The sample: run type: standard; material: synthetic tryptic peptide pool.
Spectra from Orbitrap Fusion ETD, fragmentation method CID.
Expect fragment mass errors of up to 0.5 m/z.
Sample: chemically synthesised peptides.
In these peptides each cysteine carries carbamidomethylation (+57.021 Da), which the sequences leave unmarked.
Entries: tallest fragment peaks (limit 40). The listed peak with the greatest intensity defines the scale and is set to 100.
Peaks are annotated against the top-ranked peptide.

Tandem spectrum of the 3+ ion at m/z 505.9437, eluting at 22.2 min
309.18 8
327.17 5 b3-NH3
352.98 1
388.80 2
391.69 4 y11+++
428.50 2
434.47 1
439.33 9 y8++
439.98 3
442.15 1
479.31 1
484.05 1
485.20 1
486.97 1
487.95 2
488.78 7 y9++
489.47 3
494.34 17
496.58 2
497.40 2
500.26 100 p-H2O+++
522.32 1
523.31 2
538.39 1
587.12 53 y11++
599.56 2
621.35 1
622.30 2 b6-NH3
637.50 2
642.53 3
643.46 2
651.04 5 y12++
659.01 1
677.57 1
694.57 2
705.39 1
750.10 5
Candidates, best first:
#1 QSQPVVTASDISKR (prob. 99%)
Elemental formula: C63H110N20O23 | Monoisotopic mass: 1514.8053 Da | Mass error: +2.6 ppm | Explained intensity: 71% | Backbone bonds with an ion: 4 of 13 | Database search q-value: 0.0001